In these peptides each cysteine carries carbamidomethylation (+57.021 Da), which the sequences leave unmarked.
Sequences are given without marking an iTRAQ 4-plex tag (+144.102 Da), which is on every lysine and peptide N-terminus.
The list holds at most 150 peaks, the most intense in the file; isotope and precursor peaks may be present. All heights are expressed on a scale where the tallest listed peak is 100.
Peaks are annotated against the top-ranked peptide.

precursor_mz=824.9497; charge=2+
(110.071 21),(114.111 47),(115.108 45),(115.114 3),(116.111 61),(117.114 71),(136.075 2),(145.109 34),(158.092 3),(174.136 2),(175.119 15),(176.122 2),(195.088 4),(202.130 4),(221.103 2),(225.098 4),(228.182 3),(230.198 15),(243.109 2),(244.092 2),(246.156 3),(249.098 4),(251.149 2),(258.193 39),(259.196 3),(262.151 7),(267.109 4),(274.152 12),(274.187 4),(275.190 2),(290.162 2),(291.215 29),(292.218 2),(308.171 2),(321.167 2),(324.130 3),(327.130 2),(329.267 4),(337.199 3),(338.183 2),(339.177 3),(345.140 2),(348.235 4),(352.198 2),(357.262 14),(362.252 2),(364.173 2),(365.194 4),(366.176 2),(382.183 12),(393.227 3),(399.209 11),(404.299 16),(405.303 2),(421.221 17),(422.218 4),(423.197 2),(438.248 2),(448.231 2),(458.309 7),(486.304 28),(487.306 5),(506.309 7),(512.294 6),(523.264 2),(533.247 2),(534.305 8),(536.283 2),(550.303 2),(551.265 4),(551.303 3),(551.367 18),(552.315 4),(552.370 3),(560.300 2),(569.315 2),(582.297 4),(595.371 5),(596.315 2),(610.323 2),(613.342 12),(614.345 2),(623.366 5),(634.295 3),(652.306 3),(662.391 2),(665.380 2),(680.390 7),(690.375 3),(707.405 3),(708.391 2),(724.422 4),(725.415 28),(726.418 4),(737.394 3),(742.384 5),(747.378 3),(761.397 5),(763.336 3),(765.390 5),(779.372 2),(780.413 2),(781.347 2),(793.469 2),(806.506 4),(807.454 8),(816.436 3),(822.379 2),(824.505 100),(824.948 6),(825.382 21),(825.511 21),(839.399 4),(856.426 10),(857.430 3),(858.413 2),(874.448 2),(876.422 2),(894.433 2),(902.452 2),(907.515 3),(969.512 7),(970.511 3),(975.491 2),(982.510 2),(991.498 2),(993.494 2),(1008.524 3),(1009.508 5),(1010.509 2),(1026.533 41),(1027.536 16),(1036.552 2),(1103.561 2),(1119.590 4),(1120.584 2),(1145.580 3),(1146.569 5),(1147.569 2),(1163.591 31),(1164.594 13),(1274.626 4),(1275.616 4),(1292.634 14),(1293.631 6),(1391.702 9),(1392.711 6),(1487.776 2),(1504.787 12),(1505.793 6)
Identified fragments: 175.119 (y1), 262.151 (y2), 399.209 (y3), 512.294 (y4), 613.342 (y5), 742.384 (y6), 856.426 (y7), 969.512 (y8), 1026.533 (y9), 1163.591 (y10), 582.297 (y10++), 1292.634 (y11), 1391.702 (y12), 258.193 (b1), 357.262 (b2), 486.304 (b3), 623.366 (b4), 680.390 (b5), 793.469 (b6), 907.515 (b7), 1036.552 (b8), 158.092 (y1-NH3), 382.183 (y3-NH3), 596.315 (y5-NH3), 839.399 (y7-NH3), 1008.524 (y9-H2O), 1009.508 (y9-NH3), 1145.580 (y10-H2O), 1146.569 (y10-NH3), 1274.626 (y11-H2O), 1119.590 (b9-H2O), 560.300 (b9-H2O++), 230.198 (a1), 329.267 (a2), 458.309 (a3), 595.371 (a4), 816.436 (p-NH3++), 824.948 (p++), 195.088 (internal HG), 225.098 (internal HS), 244.092 (internal NE), 249.098 (internal EH-H2O), 251.149 (internal IH), 267.109 (internal EH), 308.171 (internal HGL), 324.130 (internal EHG), 327.130 (internal NET-H2O), 338.183 (internal IHS), 345.140 (internal NET), 352.198 (internal TIH), 366.176 (internal VEH), 422.218 (internal HGLN), 423.197 (internal VEHG), 110.071 (Imm-H), 145.109 (tag ion), 114.111 (reporter), 115.108 (reporter), 115.114 (reporter), 116.111 (reporter), 117.114 (reporter), 176.122 (y1 isotope), 259.196 (b1 isotope), 487.306 (b3 isotope), 614.345 (y5 isotope), 857.430 (y7 isotope), 970.511 (y8 isotope), 1010.509 (y9-NH3 isotope), 1027.536 (y9 isotope), 1120.584 (b9-H2O isotope), 1147.569 (y10-NH3 isotope), 1164.594 (y10 isotope), 1293.631 (y11 isotope), 1392.711 (y12 isotope)
Leading candidate: LVEHGLNETIHSR (firm)
Chemical formula: C68[13C]3H117N22[15N]O22
Monoisotopic mass: 1647.8815 Da
Mass error: +2.1 ppm
Share of listed intensity explained: 62%
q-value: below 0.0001

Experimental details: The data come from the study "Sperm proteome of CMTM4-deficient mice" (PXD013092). The sample originates from Mus musculus. Conditions of this sample: material: sperm; itraq mix: Cmtm4 knockout and wild type. Proteolytic enzyme: trypsin. MS used: Q Exactive.